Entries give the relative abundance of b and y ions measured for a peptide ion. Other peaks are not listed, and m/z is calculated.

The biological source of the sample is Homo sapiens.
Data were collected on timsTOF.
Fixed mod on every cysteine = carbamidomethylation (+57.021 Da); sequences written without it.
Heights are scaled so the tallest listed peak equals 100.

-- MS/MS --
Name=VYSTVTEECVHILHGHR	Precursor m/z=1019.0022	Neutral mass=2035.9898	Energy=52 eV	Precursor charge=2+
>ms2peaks
869.4853		100 "y7"
506.2582		72 "y4"
369.1993		71 "y3"
732.4264		57 "y6"
350.1711		49 "b3"
1128.5844		36 "y9"
451.2187		31 "b4"
1531.7461		28 "b13"
1168.5190		27 "b10"
968.5537		25 "y8"
619.3423		19 "y5"
1386.6696		14 "y11"
1487.7172		8 "y12"

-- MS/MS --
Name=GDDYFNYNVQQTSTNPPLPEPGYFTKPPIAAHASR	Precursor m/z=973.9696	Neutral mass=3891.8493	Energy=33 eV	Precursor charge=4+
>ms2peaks
1181.1211		100 "y22++"
919.9810		77 "y17++"
1073.5758		70 "y20++"
451.1460		61 "b4"
1216.4906		61 "b10"
1130.5973		59 "y21++"
976.5231		57 "y18++"
598.2144		50 "b5"
806.9333		38 "y15++"
712.2573		35 "b6"
1025.0494		35 "y19++"
919.5108		34 "y9"
989.3635		33 "b8"
541.2841		32 "y5"
875.3206		7 "b7"
1088.4320		7 "b9"

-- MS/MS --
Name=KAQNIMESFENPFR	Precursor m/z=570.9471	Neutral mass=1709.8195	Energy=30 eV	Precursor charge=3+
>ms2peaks
662.3256		100 "y5"
448.7167		79 "y7++"
322.1874		77 "y2"
533.2831		73 "y4"
815.4080		71 "b7"
686.3654		70 "b6"
555.3250		67 "b5"
442.2408		66 "b4"
902.4400		64 "b8"
896.4261		62 "y7"
1049.5084		57 "b9"
419.2401		45 "y3"
809.3940		42 "y6"
1025.4686		30 "y8"

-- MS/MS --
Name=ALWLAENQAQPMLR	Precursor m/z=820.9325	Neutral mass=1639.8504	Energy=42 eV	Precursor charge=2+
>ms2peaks
644.3549		100 "y5"
926.4730		66 "b8"
1157.5731		66 "y10"
371.2078		54 "b3"
1270.6572		52 "y11"
484.2918		41 "b4"
555.3289		32 "b5"
684.3715		32 "b6"
516.2963		25 "y4"
957.4935		22 "y8"
997.5101		19 "b9"
1086.5360		17 "y9"
715.3920		10 "y6"
1456.7366		8 "y12"

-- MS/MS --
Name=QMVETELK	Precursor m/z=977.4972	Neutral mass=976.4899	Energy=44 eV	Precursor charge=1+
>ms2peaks
389.2395		100 "y3"
589.2650		83 "b5"
718.3076		79 "b6"
490.2871		76 "y4"
831.3917		53 "b7"
619.3297		45 "y5"
488.2173		37 "b4"
718.3981		21 "y6"